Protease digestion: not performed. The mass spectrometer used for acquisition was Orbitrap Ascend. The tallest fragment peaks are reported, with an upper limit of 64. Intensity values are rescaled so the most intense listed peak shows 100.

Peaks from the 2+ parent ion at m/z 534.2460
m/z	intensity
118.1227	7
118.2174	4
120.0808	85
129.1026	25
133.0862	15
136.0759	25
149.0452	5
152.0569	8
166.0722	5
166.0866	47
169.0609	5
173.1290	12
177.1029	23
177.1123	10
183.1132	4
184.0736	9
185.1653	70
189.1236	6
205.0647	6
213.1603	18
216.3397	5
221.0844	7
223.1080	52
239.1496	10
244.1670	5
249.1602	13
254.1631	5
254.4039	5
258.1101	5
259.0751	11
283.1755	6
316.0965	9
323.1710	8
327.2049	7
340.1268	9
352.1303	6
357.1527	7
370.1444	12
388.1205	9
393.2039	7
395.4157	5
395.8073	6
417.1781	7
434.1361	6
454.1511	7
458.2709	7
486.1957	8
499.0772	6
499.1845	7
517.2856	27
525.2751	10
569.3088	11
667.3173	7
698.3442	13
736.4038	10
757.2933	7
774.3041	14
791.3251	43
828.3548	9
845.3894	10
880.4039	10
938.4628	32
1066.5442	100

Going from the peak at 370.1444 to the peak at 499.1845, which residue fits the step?
Taking the difference yields 129.0401, in agreement with glutamate (E), residue mass 129.0426.

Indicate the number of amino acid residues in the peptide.
9 residues in total.

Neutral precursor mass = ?
1066.477 Da = 2 × (m/z − 1.00728).

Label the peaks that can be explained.
| m/z | ion |
|---|---|
| 166.09 | y1 +F |
| 223.11 | y2 +G |
| 370.14 | y3 +M[Oxidation] |
| 499.18 | y4 +E |
| 213.16 | b2 +VI |
| 327.20 | b3 +N |
| 569.31 | b5 +NQ |
| 698.34 | b6 +E |
| 845.39 | b7 +M[Oxidation] |
| 352.13 | y3-18 |
| 828.35 | b7-17 |
| 185.17 | a2 |
| 357.15 | int NNQ |
| 486.20 | int NNQE |
| 120.08 | imm. F |

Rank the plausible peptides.
VINNQEM[Oxidation]GF
Chance of being right: 99%

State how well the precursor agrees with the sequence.
Against the calculated m/z of 534.2449, the error is +2.0 ppm.

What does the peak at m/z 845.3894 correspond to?
The signal at m/z 845.3894 is annotated b7: the first 7 residues (VINNQEM), charge 1+.